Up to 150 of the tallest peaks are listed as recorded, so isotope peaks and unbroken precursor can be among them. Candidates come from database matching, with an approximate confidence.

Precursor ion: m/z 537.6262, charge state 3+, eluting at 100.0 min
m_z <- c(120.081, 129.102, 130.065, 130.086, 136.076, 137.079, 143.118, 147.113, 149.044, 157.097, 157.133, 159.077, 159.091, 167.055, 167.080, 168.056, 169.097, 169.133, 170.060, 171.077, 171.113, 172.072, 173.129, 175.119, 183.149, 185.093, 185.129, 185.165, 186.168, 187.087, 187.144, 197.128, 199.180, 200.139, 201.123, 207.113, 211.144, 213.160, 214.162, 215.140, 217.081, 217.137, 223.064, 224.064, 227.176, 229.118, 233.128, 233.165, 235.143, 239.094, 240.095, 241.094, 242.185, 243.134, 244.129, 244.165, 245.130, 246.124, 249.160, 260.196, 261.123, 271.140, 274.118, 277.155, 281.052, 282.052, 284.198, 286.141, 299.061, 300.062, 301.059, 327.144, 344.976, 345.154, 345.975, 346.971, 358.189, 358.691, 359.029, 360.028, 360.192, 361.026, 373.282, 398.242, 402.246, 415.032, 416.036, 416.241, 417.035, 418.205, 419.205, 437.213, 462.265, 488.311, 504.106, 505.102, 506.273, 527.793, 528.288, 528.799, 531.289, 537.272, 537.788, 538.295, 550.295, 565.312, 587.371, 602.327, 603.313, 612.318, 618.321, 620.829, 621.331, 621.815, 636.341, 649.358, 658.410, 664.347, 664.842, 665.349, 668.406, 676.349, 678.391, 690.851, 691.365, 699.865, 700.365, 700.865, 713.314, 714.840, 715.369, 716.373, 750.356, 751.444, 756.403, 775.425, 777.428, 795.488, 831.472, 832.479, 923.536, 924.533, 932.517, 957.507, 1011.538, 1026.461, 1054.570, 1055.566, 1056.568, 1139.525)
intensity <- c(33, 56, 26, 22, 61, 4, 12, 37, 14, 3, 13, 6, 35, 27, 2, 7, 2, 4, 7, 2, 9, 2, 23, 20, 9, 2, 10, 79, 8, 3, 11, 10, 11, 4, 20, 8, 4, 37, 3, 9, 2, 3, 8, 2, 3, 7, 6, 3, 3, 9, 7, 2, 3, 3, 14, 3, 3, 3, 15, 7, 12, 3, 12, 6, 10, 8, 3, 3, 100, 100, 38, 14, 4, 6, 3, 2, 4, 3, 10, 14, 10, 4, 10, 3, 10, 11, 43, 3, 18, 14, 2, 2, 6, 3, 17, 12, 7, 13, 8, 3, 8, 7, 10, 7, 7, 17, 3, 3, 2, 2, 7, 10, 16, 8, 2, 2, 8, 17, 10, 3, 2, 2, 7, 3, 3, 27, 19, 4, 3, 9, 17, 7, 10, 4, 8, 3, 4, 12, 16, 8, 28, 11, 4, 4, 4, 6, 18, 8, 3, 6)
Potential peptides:
* VLASWMGAHAVDLLK	90%
PTMs: none | Monoisotopic mass: 1609.8650 Da | Error: -5.1 ppm | Explained intensity: 32% | Cleavages seen: 13 of 14 | Residues whose order the peaks leave open: G7-A8
Ion assignments: 185.17 = a2; 129.10 = y1-18; 147.11 = y1; 213.16 = b2; 159.09 = immonium W; 923.54 = y9; 699.87 = y13^2+; 130.09 = y1-17; 700.37 = y13^2+ isotope; 1054.57 = y10; 664.35 = y12^2+; 327.14 = internal ASW-18; 527.79 = y10^2+; 795.49 = y7; 187.14 = y3^2+; 924.53 = y9 isotope; 373.28 = y3; 620.83 = y11^2+; 756.40 = y14^2+; 1055.57 = y10 isotope; 658.41 = y6; 186.17 = a2 isotope; 260.20 = y2; 345.15 = internal ASW; 462.27 = y9^2+; 700.87 = y13^2+ 2nd isotope; 587.37 = y5; 488.31 = y4; 1056.57 = y10 2nd isotope; 242.19 = y2-18; 398.24 = y7^2+; 690.85 = y13-18^2+; 214.16 = b2 isotope; 286.14 = internal AVD; 284.20 = b3; 612.32 = y11-17^2+; 676.35 = b13^2+

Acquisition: Digestion of the proteins employed trypsin.